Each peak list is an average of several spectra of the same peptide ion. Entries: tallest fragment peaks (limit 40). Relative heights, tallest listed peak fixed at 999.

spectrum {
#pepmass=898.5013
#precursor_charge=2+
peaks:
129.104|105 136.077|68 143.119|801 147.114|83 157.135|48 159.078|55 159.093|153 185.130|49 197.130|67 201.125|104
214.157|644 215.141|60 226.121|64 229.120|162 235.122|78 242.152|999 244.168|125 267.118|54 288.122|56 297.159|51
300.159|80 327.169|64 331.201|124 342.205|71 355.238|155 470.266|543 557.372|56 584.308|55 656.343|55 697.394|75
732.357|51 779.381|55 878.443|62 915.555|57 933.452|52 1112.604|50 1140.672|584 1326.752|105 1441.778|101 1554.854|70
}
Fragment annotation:
b2 242.15
a1 143.12
a2 214.16
y11 1140.67
b4 470.27
internal-ID 229.12
b3 355.24
imm(W) 159.09
y2 244.17
y3 331.20
y12 1326.75
y1-H2O 129.10
internal-LS 201.13
y13 1441.78
y1 147.11
internal-AID 300.16
y14 1554.85
internal-PQT 327.17
internal-PQ 226.12
y9 915.56
y5 557.37
b5 656.34
internal-PQTSGL 584.31
internal-AI 185.13
internal-AI-CO 157.14
ID: [Carbamidomethyl]-IAIDWPQTSGLILSPK, probability 99%
Molecular formula: C83H134N20O24 | Bond coverage: 9 of 15 | Residues whose order the peaks leave open: I1-A2, P6-Q7, T8-L11

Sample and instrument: The sample is from Escherichia coli. The method of fragmentation was HCD.